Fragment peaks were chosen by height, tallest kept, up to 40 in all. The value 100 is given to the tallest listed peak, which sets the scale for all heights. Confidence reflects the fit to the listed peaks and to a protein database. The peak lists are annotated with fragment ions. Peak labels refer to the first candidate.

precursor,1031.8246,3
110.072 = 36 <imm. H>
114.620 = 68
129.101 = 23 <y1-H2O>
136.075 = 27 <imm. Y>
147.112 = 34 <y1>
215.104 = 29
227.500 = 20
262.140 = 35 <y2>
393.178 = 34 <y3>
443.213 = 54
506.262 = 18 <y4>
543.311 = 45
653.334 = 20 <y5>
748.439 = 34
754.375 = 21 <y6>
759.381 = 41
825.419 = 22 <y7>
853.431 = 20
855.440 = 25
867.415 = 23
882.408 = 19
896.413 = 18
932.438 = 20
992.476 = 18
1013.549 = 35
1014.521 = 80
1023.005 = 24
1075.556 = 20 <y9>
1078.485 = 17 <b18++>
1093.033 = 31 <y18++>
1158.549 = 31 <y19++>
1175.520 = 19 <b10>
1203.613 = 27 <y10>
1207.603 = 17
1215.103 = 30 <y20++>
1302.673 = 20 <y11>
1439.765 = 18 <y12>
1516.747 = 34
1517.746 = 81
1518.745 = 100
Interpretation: YSNSNVIMHETSQYHVQHLATFIMDK [very high]
Elemental formula: C136H205N37O42S2
Cleavages seen: 16 of 25
Protein match: Epidermal growth factor receptor kinase substrate 8-like protein 2 (EPS8L2, G5E5T1)
Residues: 177-202
Observed mass: 3092.452 Da
Order not shown by the fragments: Y1-V6, H9-E10, T11-Y14

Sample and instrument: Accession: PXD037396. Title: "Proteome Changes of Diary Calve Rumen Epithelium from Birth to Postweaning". Source species: Bos taurus. Experimental condition: strain: Holstein; material: rumen epithelium. Digestion: trypsin. MS instrument: Q Exactive HF | fragmentation: HCD.